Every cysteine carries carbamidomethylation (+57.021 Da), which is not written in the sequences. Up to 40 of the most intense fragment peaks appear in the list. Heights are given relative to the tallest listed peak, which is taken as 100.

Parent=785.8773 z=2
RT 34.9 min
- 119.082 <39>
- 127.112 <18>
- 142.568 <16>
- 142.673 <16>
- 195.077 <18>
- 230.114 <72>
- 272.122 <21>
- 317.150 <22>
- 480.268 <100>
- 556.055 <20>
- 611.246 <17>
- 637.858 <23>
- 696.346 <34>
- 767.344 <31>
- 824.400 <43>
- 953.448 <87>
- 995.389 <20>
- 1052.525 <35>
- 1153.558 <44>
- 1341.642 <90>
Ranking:
#1 TQSTTVEQSEPHAR, probability 99%
Mods: none | Monoisotopic mass: 1569.7383 Da | Explained intensity: 69% | Backbone bonds with an ion: 8 of 13 | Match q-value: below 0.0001 | Neutral mass: 1569.740 Da | Order not fixed by the main ion series: T1-Q2, S9-E10, P11-R14
Peaks accounted for: 480.27 = y4, 696.35 = y6, 824.40 = y7, 953.45 = y8, 1052.53 = y9, 1153.56 = y10, 1341.64 = y12, 230.11 = b2, 317.15 = b3

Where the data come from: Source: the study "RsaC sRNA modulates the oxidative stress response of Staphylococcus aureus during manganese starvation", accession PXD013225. Source species: Staphylococcus aureus. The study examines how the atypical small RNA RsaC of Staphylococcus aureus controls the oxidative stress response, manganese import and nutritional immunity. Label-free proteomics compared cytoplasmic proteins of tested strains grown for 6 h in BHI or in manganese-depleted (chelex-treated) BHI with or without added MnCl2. Experimental condition: material: cytoplasmic proteins; method: label-free nanoLC-MS/MS. Digestion of the proteins employed trypsin.